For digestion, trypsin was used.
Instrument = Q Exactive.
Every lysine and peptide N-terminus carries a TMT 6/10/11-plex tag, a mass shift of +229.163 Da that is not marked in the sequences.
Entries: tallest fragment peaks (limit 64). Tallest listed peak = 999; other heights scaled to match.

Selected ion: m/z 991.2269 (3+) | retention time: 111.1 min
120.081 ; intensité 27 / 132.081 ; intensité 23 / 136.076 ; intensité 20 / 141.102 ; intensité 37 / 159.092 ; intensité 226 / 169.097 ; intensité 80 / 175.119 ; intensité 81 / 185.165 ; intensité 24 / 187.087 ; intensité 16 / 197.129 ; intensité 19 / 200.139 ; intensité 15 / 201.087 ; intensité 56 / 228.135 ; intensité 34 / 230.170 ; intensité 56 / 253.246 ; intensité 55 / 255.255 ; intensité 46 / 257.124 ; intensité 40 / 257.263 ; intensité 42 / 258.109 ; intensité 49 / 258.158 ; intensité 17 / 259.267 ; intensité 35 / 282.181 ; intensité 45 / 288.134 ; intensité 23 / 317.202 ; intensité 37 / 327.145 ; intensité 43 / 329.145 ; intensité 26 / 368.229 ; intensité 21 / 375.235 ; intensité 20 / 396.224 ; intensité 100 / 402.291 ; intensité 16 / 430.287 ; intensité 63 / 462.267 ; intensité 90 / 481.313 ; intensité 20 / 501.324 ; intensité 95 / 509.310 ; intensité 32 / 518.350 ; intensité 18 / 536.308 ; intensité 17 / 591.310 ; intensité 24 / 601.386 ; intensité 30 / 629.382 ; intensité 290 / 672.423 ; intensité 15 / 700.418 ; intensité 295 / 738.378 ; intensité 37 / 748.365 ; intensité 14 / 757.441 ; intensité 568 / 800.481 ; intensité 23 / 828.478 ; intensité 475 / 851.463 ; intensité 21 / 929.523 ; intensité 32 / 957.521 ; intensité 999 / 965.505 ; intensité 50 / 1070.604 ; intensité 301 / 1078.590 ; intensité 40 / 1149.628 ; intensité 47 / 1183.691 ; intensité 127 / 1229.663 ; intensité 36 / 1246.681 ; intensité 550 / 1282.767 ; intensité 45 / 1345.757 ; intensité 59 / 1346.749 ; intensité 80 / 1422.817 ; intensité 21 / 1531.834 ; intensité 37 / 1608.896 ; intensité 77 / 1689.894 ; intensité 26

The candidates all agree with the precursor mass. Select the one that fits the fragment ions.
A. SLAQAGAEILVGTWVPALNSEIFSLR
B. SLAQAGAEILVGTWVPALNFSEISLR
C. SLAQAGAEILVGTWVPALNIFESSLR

Answer: C

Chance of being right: 99%
Fragment assignments: immonium F at 120.081 | int(PA-CO) at 141.102 | immonium W at 159.092 | int(PA) at 169.097 | y1 at 175.119 | int(VP) at 197.129 | int(LN-CO) at 200.139 | int(AE) at 201.087 | int(LN) at 228.135 | tag ion at 230.170 | int(QAG) at 257.124 | int(GAE) at 258.109 | int(PAL) at 282.181 | int(TW) at 288.134 | b1 at 317.202 | int(AGAE) at 329.145 | y3 at 375.235 | int(PALN) at 396.224 | a2 at 402.291 | b2 at 430.287 | y4 at 462.267 | b3 at 501.324 | int(PALNI) at 509.310 | y5 at 591.310 | a4 at 601.386 | b4 at 629.382 | a5 at 672.423 | b5 at 700.418 | y6 at 738.378 | b6 at 757.441 | a7 at 800.481 | b7 at 828.478 | y7 at 851.463 | a8 at 929.523 | b8 at 957.521 | y8 at 965.505 | b9 at 1070.604 | y9 at 1078.590 | y10 at 1149.628 | b10 at 1183.691 | y11-NH3 at 1229.663 | y11 at 1246.681 | b11 at 1282.767 | y12 at 1345.757 | b13-H2O at 1422.817 | y13 at 1531.834 | b14-H2O at 1608.896 | y15 at 1689.894